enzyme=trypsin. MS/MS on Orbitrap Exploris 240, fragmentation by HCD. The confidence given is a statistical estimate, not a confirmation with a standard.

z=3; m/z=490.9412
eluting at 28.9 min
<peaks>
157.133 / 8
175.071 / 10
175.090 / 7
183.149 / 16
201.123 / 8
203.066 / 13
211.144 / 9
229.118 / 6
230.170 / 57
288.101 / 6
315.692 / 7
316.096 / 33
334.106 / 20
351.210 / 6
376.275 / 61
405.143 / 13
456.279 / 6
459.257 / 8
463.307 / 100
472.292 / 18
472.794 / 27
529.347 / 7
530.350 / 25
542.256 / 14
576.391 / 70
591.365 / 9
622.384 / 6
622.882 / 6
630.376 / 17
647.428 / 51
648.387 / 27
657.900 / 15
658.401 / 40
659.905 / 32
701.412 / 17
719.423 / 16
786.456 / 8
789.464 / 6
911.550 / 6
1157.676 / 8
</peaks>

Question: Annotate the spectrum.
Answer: y1 +K[+229.1629] = 376.275; y3 +TN = 591.365; y4 +G = 648.387; y5 +A = 719.423; b2 +LD = 229.118; b6 = 542.256; y4-H2O = 630.376; y4-H2O^2 = 315.692; y5-H2O = 701.412; y5-H2O^2 = 351.210; y7-H2O = 911.550; y7-H2O^2 = 456.279; a2 = 201.123; intact tag = 230.170

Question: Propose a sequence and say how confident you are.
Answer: LDQGGAPLAGTNK[+229.1629]
Est. probability: 99%

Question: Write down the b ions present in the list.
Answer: b2 and b6.

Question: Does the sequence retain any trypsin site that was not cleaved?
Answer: Zero missed sites.

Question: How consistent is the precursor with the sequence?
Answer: That is an error of -1.6 ppm, since the calculated m/z is 490.9420.

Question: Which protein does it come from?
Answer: Fructose-bisphosphate aldolase B (Aldob, Q91Y97), residues 109 to 121.